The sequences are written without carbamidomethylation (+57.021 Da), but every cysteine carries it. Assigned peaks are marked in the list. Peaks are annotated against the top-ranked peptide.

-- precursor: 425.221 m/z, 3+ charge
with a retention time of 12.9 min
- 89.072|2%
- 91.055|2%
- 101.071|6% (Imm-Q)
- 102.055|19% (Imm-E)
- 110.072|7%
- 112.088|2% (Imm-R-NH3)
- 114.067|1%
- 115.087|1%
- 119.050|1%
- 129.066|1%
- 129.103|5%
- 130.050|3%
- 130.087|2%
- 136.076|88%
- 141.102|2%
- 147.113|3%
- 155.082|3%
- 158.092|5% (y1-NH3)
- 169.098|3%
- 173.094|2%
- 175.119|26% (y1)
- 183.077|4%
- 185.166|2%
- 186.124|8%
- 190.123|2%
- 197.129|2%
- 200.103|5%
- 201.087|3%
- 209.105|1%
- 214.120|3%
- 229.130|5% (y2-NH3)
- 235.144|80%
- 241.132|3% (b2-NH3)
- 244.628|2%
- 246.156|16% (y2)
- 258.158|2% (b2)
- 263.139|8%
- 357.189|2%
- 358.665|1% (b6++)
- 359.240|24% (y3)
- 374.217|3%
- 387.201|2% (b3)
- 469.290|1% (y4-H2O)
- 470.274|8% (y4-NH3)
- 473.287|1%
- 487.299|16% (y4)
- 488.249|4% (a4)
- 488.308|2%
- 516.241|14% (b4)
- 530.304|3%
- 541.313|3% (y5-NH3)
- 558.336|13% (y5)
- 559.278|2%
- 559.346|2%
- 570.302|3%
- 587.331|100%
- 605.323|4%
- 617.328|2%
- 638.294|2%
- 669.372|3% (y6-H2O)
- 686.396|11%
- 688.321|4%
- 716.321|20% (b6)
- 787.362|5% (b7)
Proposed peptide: TREEAEAQLAR, 99%
Formula: C51H88N18O20; Bond coverage: 8 of 10; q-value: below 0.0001; From protein: Oxidoreductase, FAD/FMN-binding (MXAN_3389, Q1D6Y7); Position in protein: 289-299; Precursor neutral mass: 1272.641 Da; Residues the ladder does not order: T1-R2, A5-E6
Likely interfering peptide: YVGGVQAR/2 at m/z 425.23, with b2 = 263.139, y3 = 374.217, y4 = 473.287, y5 = 530.304, y7 = 686.396

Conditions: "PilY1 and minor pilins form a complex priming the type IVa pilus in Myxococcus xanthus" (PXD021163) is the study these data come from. The sample derives from Myxococcus xanthus DK 1622. Experimental condition: strain: DK1622 derivative. The proteins underwent trypsin digestion. Instrument for these spectra: Q Exactive.